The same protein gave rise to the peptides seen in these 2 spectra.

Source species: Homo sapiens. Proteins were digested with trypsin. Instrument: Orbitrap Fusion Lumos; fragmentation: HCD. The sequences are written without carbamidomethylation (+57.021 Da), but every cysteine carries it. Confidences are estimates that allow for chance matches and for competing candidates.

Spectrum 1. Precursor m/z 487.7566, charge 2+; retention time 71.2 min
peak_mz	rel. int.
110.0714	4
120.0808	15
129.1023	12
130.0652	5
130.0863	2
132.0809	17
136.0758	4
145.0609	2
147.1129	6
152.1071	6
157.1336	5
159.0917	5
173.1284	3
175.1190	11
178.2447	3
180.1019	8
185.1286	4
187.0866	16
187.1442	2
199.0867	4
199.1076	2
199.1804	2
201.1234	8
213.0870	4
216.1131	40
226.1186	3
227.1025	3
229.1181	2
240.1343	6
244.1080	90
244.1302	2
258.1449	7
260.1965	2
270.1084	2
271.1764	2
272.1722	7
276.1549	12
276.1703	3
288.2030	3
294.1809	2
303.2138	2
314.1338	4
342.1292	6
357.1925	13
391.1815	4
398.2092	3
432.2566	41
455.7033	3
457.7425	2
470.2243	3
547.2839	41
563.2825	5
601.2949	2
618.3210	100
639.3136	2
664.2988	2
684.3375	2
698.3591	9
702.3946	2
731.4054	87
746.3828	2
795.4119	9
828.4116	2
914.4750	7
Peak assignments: {"int. GS": 145.0609, "int. LA-CO": 157.1336, "immonium W": 159.0917, "int. SL-CO": 173.1284, "y_1": 175.1190, "int. LA": 185.1286, "int. SL": 201.1234, "a_2": 216.1131, "int. GSL-H2O": 240.1343, "b_2": 244.1080, "int. GSL": 258.1449, "y_2-NH3": 271.1764, "y_2": 288.2030, "b_3": 357.1925, "y_4": 432.2566, "y_5": 547.2839, "y_6-NH3": 601.2949, "y_6": 618.3210, "y_7": 731.4054}
First choice: GWLADGSLR [very high]

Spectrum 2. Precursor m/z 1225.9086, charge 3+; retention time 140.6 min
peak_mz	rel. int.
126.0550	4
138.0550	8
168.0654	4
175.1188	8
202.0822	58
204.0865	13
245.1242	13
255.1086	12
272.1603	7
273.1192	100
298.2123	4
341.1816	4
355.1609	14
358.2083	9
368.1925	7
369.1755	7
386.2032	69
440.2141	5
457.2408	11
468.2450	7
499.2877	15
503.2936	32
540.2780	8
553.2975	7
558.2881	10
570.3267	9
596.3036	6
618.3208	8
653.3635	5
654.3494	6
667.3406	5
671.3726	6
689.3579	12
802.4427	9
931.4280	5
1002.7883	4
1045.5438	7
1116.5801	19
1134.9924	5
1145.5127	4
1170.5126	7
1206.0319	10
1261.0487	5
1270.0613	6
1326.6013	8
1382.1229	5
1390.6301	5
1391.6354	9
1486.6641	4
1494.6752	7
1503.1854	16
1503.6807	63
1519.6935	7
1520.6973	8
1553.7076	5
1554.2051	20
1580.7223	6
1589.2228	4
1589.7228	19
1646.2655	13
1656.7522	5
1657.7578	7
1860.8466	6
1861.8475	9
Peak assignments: {"y_1": 175.1188, "b_2": 202.0822, "a_3": 245.1242, "b_3-H2O": 255.1086, "int. SAI": 272.1603, "b_3": 273.1192, "int. AII": 298.2123, "int. PEQ": 355.1609, "y_3-NH3": 358.2083, "b_4-H2O": 368.1925, "b_4-NH3": 369.1755, "b_4": 386.2032, "int. PEQL": 468.2450, "b_5": 499.2877, "y_4": 503.2936, "b_6-NH3": 553.2975, "b_6": 570.3267, "int. PEQLQ": 596.3036, "y_5": 618.3208, "b_7-H2O": 653.3635, "b_7-NH3": 654.3494, "int. PEQLQA": 667.3406, "b_7": 671.3726, "y_6": 689.3579, "y_7": 802.4427, "y_9": 1045.5438, "y_10": 1116.5801, "y_22-NH3²⁺": 1261.0487, "y_12": 1391.6354, "y_26-NH3²⁺": 1494.6752, "y_26²⁺": 1503.1854, "y_13": 1519.6935, "b_28-H2O²⁺": 1520.6973, "y_27²⁺": 1553.7076, "y_28²⁺": 1589.2228, "y_14": 1656.7522, "y_14+i": 1657.7578, "y_16": 1860.8466, "y_16+i": 1861.8475}
First choice: NSAIIATPEQLQAAYEDGFHQCDAGWLADQTVR [very high]

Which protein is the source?
Aggrecan core protein (ACAN, P16112).